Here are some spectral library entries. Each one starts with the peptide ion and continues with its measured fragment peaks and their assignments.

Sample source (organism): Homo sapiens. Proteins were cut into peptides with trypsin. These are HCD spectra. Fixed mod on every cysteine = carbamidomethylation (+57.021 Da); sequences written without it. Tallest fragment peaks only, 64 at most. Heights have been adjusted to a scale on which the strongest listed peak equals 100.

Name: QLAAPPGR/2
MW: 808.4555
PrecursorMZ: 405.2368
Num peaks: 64
101.071 9 a1
102.055 6
109.065 4
110.072 20
112.087 5 imm(R-NH3)
116.071 5
120.081 31
123.081 10
127.076 5
128.071 4
129.066 6
129.102 27
130.086 13
133.061 7
136.076 45
141.102 8 AP-CO internal
143.081 6 AA internal
147.113 18
158.092 5 y1-NH3
169.098 5 AP internal
173.092 4
175.119 39 y1
183.101 8
185.165 8
192.101 14
192.999 4
196.144 51
197.129 29
207.113 11
210.025 7
212.089 4
213.627 38 y4(2+)
214.155 31 a2
224.139 27 b2-H2O
225.123 7 b2-NH3
237.123 8
242.149 11 b2
262.151 9
268.165 11
270.145 4
284.178 9
295.177 14 b3-H2O
296.160 35 b3-NH3
312.167 5 y3-NH3
313.185 7 b3
329.192 19 y3
366.213 14 b4-H2O
369.715 6
370.173 5
386.947 5
387.198 19
396.230 43 p-H2O(2+)
408.234 6 y4-H2O
409.220 12 y4-NH3
426.246 100 y4
463.226 4
497.284 33 y5
543.290 21
568.320 92 y6
575.280 4
597.334 5
641.372 9
644.332 8
681.401 5 y7
Match probability: 99%